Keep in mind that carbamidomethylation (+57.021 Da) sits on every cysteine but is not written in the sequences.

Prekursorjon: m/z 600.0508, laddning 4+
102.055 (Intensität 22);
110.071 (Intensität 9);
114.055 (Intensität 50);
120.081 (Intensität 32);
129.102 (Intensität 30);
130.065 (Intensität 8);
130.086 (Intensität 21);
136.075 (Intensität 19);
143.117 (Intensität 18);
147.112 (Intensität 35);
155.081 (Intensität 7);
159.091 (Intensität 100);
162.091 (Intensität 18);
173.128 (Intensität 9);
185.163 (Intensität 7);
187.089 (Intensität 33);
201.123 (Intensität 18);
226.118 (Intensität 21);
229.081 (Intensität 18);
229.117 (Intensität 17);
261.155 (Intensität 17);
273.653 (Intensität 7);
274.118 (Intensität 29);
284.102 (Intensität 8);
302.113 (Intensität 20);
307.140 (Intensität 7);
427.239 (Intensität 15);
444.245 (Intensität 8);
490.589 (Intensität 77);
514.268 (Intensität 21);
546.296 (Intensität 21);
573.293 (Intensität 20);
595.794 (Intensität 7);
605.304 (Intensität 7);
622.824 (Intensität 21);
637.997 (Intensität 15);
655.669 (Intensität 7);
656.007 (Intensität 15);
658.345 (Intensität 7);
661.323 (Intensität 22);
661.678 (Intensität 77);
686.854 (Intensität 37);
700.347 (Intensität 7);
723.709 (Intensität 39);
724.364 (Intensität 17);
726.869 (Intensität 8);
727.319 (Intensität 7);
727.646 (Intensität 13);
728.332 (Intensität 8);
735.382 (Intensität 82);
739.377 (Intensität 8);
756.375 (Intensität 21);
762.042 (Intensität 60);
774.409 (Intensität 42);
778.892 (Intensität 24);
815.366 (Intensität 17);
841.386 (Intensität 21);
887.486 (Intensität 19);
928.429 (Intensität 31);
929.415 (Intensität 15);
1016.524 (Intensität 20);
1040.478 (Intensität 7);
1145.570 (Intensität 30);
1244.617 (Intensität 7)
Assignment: [Acetyl]-ADWARAQSPGAVEEILDRENK
Match confidence: 0.99
Other possibilities: none
Calculated monoisotopic mass: 2396.1721 Da; Share of listed intensity explained: 79%; Bonds covered: 17 of 20; Protein: BET1-like protein (BET1L, Q9NYM9); Position in protein: 2-22
Matched peaks:
- 147.112: y1
- 261.155: y2
- 546.296: y4
- 273.653: y4 2+
- 661.323: y5
- 774.409: y6
- 887.486: y7
- 444.245: y7 2+
- 1016.524: y8
- 1145.570: y9
- 573.293: y9 2+
- 622.824: y10 2+
- 658.345: y11 2+
- 686.854: y12 2+
- 735.382: y13 2+
- 490.589: y13 3+
- 778.892: y14 2+
- 637.997: y17 3+
- 661.678: y18 3+
- 723.709: y19 3+
- 762.042: y20 3+
- 114.055: b1
- 229.081: b2
- 841.386: b7
- 928.429: b8
- 129.102: y1-H2O
- 130.086: y1-NH3
- 187.089: y3-NH3 2+
- 726.869: y13-NH3 2+
- 595.794: prec-NH3 4+
- 155.081: int(PG)
- 201.123: int(VE-CO)
- 226.118: int(PGA)
- 229.117: int(VE)
- 274.118: int(DW-CO)
- 302.113: int(DW)
- 427.239: int(ARAQ)
- 102.055: Imm-E
- 159.091: Imm-W

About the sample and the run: Taxonomy: Homo sapiens. Experimental condition: material: colorectal tissue, microdissected cells (FFPE); clinical group: normal mucosa. Enzyme used for proteolysis: trypsin. Dissociation method: HCD.